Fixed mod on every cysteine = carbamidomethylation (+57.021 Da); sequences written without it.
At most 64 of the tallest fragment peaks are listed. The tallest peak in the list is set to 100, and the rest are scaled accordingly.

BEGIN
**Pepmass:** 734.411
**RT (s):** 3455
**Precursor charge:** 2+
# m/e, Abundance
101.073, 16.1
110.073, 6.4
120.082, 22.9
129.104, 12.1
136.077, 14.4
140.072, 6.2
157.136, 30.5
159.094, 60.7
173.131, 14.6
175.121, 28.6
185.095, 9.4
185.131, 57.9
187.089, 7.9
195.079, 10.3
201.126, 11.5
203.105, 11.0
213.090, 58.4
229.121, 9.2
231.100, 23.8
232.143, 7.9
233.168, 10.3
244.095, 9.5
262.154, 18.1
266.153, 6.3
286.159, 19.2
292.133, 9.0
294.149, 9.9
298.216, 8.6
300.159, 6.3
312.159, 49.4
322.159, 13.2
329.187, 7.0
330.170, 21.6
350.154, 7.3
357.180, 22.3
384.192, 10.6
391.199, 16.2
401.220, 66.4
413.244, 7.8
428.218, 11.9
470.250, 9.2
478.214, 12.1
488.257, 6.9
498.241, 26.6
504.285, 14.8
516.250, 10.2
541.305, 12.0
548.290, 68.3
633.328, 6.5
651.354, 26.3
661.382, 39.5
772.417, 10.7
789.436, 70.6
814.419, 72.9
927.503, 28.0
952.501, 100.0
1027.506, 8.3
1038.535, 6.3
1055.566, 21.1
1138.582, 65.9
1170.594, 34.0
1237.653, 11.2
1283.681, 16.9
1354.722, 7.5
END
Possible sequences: {"IALDQIYFIESR": "90%"}
Mods: none | Formula: C68H106N16O20 | Calculated monoisotopic mass: 1466.7769 Da | Explained intensity: 35% | Protein: LytTR family DNA-binding domain-containing protein (RAK27_00810, A0AAW9K1C9) | Residues: 141-152 | Species: Carnobacterium maltaromaticum
What each peak is:
y1+: 175.121
y2+: 262.154
y3+: 391.199
y4+: 504.285
y5+: 651.354
y6+: 814.419
y7+: 927.503
y8+: 1055.566
y9+: 1170.594
y10+: 1283.681
y11+: 1354.722
b2+: 185.131
b3+: 298.216
b4+: 413.244
b5+: 541.305
y8-NH3+: 1038.535
a2+: 157.136
int ALD: 300.159
int LDQ: 357.180
int ALDQ: 428.218
imm Q: 101.073
imm F: 120.082
imm Y: 136.077
Another precursor seems to contribute: ETVWYQIFPER/2 at m/z 734.38, with b2+ 231.100, b3+ 330.170, y3+ 401.220, b4+ 516.250, y4+ 548.290, y6+ 789.436, y7+ 952.501, y8+ 1138.582, y9+ 1237.653

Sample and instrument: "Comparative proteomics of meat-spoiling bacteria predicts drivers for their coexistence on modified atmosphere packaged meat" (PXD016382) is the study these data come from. Peptides were generated by digestion with trypsin. How were the spectra acquired? On Q Exactive HF-X, using HCD.